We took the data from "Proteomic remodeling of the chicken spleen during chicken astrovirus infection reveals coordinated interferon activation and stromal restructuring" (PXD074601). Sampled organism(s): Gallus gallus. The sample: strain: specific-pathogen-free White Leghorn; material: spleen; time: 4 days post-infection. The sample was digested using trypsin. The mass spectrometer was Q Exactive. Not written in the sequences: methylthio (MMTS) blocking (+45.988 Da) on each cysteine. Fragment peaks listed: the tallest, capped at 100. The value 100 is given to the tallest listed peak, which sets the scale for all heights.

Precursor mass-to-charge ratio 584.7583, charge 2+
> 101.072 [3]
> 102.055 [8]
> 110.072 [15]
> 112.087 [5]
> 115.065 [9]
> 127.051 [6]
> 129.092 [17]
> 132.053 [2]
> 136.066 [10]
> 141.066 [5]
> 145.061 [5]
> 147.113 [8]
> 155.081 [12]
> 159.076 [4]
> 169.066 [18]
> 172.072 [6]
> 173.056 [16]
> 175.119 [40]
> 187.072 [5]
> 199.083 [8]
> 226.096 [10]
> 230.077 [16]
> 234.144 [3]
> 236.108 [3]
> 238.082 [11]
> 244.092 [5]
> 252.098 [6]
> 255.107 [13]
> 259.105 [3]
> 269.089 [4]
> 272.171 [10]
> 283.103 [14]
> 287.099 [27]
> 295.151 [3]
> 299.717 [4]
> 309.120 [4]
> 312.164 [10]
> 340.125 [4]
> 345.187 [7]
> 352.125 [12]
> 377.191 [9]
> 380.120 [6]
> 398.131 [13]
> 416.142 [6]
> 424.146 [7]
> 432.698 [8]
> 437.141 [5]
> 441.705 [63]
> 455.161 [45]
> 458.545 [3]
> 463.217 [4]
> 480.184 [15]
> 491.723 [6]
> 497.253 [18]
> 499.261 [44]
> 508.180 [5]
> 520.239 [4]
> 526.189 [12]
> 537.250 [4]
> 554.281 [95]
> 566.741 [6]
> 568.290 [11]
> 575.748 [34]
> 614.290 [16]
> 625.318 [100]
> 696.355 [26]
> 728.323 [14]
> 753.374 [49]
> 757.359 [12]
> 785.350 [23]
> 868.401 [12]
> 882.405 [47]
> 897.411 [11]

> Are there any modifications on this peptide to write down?
No, none.

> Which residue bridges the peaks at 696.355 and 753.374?
It works out to 57.019, which fits glycine (G) (residue mass 57.021).

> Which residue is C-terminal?
Arginine (R).

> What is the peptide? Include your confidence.
EGGGDGAAGGGAHR, probability 99%

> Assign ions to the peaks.
- y1, 175.119
- y5, 497.253
- y6, 554.281
- y7, 625.318
- y8, 696.355
- y9, 753.374
- y9 2+, 377.191
- y10, 868.401
- y11 2+, 463.217
- y12 2+, 491.723
- y13 2+, 520.239
- b2, 187.072
- b3, 244.092
- b5, 416.142
- y2-NH3, 295.151
- y6-NH3, 537.250
- b4-H2O, 283.103
- b5-H2O, 398.131
- b7-H2O, 526.189
- a1, 102.055
- a2, 159.076
- precursor-H2O 2+, 575.748
- int GD-CO, 145.061
- int GGG, 172.072
- int GD, 173.056
- int GGD, 230.077
- int GGGD, 287.099
- immonium H, 110.072
- immonium R-NH3, 112.087

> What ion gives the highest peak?
Identity of m/z 625.318: y7 - the last 7 residues (AGGGAHR), charge 1+.

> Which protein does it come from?
H1.10 linker histone (H1-10, A0A1D5PKI0), residues 130 to 143.

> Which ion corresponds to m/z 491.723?
The identity of the m/z 491.723 peak is y12 2+: the last 12 residues (GGDGAAGGGAHR), charge 2+.

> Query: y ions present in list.
y1, y5, y6, y7, y8, y9, y10, y11, y12 and y13.